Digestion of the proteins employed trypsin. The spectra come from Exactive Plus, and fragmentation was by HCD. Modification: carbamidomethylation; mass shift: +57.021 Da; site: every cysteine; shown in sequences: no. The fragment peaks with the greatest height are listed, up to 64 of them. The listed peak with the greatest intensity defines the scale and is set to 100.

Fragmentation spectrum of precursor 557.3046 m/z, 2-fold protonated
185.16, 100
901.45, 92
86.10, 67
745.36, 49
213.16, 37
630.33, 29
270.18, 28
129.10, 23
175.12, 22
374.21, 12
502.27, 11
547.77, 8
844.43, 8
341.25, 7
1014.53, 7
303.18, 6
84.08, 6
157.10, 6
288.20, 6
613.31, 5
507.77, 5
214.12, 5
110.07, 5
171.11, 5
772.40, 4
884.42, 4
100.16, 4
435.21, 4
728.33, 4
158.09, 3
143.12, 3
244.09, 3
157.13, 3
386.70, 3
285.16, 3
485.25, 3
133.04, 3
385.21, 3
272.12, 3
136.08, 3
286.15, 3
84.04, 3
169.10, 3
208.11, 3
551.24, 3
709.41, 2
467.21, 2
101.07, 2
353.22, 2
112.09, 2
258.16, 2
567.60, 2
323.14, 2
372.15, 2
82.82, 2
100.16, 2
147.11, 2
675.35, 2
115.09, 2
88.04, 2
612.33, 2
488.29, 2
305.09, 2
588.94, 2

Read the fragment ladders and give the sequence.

Precursor neutral mass is 1112.595 Da (m/z 557.3046, charge state 2+).

The y-ion series, read from the C-terminus, with a start of 19.018 (water plus a proton):
y1 175.12: +156.10 = R
y2 303.18: +128.06 = Q
y3 374.21: +71.03 = A
y4 502.27: +128.06 = Q
y5 630.33: +128.06 = Q
y6 745.36: +115.03 = D
y7 844.43: +99.07 = V
y8 901.45: +57.02 = G
y9 1014.53: +113.08 = L/I
Last y ion to MH+: 99.07 = V

Stepping through the b ions from the N-terminus, beginning from a proton (1.007):
b2 213.16: +212.15 = a gap consistent with L/I + V
b3 270.18: +57.02 = G
b 612.33: +342.15 = an unresolved gap

VLGVDQQAQR is the matched peptide, and its calculated mass is 1112.594 Da. Caveat: nothing in these steps tells L from I.

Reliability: 99%
Fragment annotation:
imm. Q-NH3 84.04
imm. L/I 86.10
imm. D 88.04
imm. Q 101.07
imm. R-NH3 112.09
internal GV-CO 129.10
internal LG-CO 143.12
internal GV 157.10
y1-NH3 158.09
internal LG 171.11
y1 175.12
a2 185.16
b2 213.16
internal DQ 244.09
b3 270.18
internal GVD 272.12
y2-NH3 286.15
y2 303.18
internal DQQ 372.15
y3 374.21
internal LGVD 385.21
y4-NH3 485.25
y4 502.27
y9^2 507.77
b6 612.33
y5-NH3 613.31
y5 630.33
y6-NH3 728.33
y6 745.36
y7 844.43
y8-NH3 884.42
y8 901.45
y9 1014.53